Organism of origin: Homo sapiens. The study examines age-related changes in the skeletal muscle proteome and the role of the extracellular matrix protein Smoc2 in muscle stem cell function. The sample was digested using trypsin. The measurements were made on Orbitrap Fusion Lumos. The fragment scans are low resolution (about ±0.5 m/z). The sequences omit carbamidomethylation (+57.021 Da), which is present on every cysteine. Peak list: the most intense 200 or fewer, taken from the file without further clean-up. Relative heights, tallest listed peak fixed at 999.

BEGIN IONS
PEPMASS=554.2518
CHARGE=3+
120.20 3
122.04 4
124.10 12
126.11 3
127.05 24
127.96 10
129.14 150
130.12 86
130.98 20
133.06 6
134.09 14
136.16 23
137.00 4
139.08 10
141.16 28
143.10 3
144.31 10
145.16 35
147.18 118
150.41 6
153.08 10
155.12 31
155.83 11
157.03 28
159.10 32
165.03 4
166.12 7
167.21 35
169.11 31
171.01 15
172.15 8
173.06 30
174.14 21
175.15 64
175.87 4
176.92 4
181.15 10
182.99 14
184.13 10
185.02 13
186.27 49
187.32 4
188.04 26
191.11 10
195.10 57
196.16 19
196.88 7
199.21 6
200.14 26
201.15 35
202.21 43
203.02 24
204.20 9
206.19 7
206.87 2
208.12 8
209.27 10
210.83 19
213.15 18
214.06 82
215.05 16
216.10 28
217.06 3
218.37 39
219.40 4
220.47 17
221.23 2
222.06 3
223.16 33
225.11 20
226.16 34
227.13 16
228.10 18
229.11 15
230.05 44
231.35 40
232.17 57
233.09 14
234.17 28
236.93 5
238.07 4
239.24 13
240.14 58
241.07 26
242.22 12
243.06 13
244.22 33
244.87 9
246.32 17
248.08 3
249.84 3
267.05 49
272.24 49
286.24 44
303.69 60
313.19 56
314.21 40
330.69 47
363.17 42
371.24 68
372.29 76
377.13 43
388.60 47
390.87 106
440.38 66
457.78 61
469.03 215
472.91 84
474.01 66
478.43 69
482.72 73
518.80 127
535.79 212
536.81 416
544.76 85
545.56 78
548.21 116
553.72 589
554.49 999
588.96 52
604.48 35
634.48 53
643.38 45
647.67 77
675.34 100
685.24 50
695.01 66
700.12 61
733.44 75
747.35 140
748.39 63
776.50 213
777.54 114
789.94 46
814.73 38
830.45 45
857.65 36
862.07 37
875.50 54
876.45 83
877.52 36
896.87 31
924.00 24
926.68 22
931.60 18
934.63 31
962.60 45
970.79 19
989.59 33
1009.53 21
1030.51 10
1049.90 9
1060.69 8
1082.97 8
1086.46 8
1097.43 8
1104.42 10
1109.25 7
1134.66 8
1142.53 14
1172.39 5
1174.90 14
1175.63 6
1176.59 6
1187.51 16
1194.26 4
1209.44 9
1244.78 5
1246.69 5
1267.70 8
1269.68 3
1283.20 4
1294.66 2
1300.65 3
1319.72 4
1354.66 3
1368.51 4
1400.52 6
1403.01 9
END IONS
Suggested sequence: EQTQANLESDSSHSK
Confidence: 0.99
Modified residues: none | Formula: C65H105N21O30 | Theoretical neutral mass: 1659.7336 Da | Explained intensity: 15% | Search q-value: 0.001 | Protein match: Lethal(3)malignant brain tumor-like protein 4 (L3MBTL4, Q8NA19) | Position in protein: 423-437 | Taxon: Homo sapiens | Order not shown by the fragments: E1-Q2, T3-N6, S9-S12
Assigned peaks: 469.03 = y13^3, 129.14 = y1-18, 747.35 = y7, 147.18 = y1, 876.45 = y8, 371.24 = y3, 440.38 = y4-18, 748.39 = y7 iso1, 457.78 = b8^2, 240.14 = b2-18, 186.27 = y3^2, 877.52 = y8 iso1, 989.59 = y9, 234.17 = y2